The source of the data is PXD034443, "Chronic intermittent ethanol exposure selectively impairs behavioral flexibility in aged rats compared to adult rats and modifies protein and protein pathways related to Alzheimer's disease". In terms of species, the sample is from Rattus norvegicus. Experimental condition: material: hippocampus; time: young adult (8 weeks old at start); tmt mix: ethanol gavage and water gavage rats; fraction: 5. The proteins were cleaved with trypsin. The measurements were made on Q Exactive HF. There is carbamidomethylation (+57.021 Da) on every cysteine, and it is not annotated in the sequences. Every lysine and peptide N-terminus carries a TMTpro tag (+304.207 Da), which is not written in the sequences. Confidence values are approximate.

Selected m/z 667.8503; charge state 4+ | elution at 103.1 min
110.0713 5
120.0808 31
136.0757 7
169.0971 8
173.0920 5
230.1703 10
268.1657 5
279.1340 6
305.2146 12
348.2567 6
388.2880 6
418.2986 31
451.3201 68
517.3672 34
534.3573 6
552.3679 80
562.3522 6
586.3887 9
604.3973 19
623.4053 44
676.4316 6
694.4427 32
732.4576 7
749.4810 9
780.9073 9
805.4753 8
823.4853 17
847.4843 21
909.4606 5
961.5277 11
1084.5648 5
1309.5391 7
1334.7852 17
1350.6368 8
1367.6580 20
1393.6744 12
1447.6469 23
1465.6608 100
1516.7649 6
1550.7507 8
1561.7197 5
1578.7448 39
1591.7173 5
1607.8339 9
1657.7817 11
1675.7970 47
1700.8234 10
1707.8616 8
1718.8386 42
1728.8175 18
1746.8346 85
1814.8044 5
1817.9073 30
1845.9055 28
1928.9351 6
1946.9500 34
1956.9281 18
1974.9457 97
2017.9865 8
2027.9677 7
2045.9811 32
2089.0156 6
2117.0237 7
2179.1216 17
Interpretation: LVSQDNFGFDLPAVEAATK + a calcium ion in place of two protons (+37.947 Da) (site open)
Certainty: 0.90
Source protein: Spectrin beta chain (Sptbn1, A6JQC5)
Protein positions: 444-462
Observed mass: 2667.372 Da
Fragment ions:
120.0808  imm. F
169.0971  int. PA
173.0920  int. AT
268.1657  int. PAV
305.2146  intact tag
418.2986  b1
451.3201  y1
517.3672  b2
534.3573  y2-H2O
552.3679  y2
586.3887  b3-H2O
604.3973  b3
623.4053  y3
676.4316  y4-H2O
694.4427  y4
732.4576  b4
805.4753  y5-H2O
823.4853  y5
847.4843  b5
961.5277  b6
1447.6469  b10-H2O
1465.6608  b10
1550.7507  a11
1561.7197  b11-NH3
1578.7448  b11
1657.7817  b12-H2O
1675.7970  b12
1707.8616  y13
1718.8386  a13
1728.8175  b13-H2O
1746.8346  b13
1817.9073  a14
1845.9055  b14
1946.9500  a15
1956.9281  b15-H2O
1974.9457  b15
2017.9865  a16
2027.9677  b16-H2O
2045.9811  b16
2089.0156  a17
2117.0237  b17